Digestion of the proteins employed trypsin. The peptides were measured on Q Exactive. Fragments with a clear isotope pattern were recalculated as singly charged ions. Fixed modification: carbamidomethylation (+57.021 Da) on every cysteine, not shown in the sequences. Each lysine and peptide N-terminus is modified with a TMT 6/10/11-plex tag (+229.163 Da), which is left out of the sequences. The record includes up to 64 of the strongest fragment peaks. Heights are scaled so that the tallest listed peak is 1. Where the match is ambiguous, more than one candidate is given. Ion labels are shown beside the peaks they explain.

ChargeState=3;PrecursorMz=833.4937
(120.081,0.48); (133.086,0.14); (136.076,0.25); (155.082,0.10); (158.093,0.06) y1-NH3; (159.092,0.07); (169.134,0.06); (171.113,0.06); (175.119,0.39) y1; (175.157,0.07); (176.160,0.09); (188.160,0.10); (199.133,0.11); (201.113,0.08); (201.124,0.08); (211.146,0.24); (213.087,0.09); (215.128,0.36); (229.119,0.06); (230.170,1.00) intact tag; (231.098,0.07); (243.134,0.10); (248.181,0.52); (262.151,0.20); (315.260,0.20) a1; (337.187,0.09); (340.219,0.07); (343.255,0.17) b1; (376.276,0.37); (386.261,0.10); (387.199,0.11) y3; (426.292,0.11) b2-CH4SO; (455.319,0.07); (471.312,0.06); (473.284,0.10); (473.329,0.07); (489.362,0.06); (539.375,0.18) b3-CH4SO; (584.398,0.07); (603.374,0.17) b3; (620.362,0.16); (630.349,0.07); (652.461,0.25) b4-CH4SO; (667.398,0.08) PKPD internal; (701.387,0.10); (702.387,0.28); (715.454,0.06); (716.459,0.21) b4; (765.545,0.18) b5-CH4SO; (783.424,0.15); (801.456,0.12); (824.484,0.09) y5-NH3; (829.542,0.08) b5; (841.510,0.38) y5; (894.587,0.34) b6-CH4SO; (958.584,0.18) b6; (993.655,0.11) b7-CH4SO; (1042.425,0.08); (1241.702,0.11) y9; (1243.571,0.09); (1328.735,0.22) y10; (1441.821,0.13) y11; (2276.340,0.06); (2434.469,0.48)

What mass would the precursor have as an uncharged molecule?
It is 2497.459 Da, since (m/z − 1.00728) × 3 gives that value.

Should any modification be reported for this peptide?
Yes - oxidation on M2.

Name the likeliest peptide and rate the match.
LM[Oxidation]LLLEVISGETLPKPDR
Conf.: 99%
Lower-ranked matches: none

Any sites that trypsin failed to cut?
Zero missed sites.